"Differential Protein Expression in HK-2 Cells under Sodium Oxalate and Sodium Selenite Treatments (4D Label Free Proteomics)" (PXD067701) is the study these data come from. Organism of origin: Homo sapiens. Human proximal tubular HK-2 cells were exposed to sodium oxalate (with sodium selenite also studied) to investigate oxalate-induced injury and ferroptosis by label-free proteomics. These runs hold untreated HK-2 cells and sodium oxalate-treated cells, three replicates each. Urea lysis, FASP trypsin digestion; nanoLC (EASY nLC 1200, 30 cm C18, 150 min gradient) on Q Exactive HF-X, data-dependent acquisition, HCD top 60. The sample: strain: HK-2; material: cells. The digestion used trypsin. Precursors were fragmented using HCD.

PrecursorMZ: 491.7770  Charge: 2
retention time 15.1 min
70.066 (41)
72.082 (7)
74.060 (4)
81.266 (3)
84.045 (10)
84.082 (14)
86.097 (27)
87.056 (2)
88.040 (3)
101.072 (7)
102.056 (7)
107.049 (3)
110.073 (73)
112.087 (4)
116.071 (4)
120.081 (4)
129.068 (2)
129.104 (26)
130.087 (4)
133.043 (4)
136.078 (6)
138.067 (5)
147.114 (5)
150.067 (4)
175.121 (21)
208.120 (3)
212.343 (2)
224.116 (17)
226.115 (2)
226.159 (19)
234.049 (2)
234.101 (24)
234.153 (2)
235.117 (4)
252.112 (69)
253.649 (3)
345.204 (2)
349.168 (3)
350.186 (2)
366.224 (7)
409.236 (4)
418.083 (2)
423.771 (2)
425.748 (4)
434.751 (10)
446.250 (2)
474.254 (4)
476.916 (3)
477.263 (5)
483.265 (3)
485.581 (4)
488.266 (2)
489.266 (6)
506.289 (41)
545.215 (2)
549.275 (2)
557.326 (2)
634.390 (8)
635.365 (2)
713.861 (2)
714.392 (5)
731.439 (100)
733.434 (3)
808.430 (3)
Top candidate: GGHPKPPHR - 99%
Modifications: none
Bonds covered: 6 of 8
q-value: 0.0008
Protein: Splicing factor, proline- and glutamine-rich (SFPQ, P23246)
Protein positions: 228-236
Taxon: Homo sapiens
Residues the ladder does not order: P7-H8
Fragment ions:
731.44,y(6)
110.07,H immonium
252.11,b(3)
506.29,y(4)
70.07,P immonium
234.10,b(3)-H2O
175.12,y(1)
226.16,int PK
224.12,a(3)
84.08,K-NH3 immonium
434.75,y(7)++
634.39,y(5)
366.22,y(6)++
489.27,y(4)-NH3
477.26,b(5)
409.24,y(3)
112.09,R-NH3 immonium
808.43,b(8)
483.27,p-NH3++
253.65,y(4)++
349.17,b(4)
87.06,a(2)
557.33,int PKPPH